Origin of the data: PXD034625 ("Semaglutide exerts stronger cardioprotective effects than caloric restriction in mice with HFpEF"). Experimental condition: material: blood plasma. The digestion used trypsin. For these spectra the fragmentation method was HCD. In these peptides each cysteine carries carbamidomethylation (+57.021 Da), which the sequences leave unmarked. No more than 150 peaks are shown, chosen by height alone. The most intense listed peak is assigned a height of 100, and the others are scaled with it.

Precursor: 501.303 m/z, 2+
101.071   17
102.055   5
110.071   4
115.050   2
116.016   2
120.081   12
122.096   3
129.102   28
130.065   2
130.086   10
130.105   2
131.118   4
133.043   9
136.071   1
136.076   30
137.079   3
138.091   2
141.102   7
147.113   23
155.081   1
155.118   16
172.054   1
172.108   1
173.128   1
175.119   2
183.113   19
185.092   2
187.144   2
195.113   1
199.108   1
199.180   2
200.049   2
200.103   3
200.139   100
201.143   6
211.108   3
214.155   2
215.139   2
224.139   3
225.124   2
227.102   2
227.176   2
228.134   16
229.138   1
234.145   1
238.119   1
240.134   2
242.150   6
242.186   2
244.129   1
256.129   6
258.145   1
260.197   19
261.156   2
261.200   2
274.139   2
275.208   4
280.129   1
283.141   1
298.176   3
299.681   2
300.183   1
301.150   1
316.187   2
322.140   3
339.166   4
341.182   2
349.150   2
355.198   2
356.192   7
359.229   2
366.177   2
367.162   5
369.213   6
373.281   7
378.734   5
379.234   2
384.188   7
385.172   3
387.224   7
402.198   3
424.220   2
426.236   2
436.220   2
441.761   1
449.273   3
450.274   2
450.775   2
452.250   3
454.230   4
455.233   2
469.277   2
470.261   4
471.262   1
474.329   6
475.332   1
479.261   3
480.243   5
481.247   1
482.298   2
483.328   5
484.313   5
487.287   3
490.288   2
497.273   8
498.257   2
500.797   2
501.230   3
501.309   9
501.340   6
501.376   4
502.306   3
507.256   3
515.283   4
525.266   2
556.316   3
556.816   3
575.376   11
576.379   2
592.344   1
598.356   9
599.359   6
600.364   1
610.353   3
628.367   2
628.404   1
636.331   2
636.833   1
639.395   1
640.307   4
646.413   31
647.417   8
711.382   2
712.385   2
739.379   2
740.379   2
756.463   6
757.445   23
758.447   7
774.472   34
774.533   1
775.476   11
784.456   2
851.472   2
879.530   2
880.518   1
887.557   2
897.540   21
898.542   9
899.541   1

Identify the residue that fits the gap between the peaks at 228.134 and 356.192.
Gap: 128.058 | Match: glutamine (Q) | Residue mass: 128.059

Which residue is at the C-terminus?
K, that is, lysine.

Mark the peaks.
{"147.113": "y1 +K", "260.197": "y2 +I", "373.281": "y3 +I", "474.329": "y4 +T", "575.376": "y5 +T", "646.413": "y6 +A", "774.472": "y7 +Q", "887.557": "y8 +L", "228.134": "b2 +NL", "356.192": "b3 +Q", "129.102": "y1-H2O", "130.086": "y1-NH3", "242.186": "y2-H2O", "628.404": "y6-H2O", "756.463": "y7-H2O", "757.445": "y7-NH3", "378.734": "y7-H2O^2", "211.108": "b2-NH3", "339.166": "b3-NH3", "200.139": "a2", "172.108": "int. QA-CO", "187.144": "int. TI-CO", "199.180": "int. II-CO", "200.103": "int. QA", "214.155": "int. LQ-CO", "215.139": "int. TI", "227.176": "int. II", "242.150": "int. LQ", "256.129": "int. ATT-H2O", "274.139": "int. ATT", "283.141": "int. QAT-H2O", "298.176": "int. TTI-H2O", "301.150": "int. QAT", "316.187": "int. TTI", "387.224": "int. ATTI", "402.198": "int. QATT", "101.071": "immonium Q", "130.105": "y1-H2O 13C", "201.143": "a2 13C", "229.138": "b2 13C", "261.200": "y2 13C", "379.234": "y7-H2O^2 13C", "475.332": "y4 13C", "576.379": "y5 13C", "647.417": "y6 13C", "758.447": "y7-NH3 13C", "775.476": "y7 13C"}

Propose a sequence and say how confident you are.
NLQATTIIK
How sure: 99%

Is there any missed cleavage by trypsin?
The peptide contains none.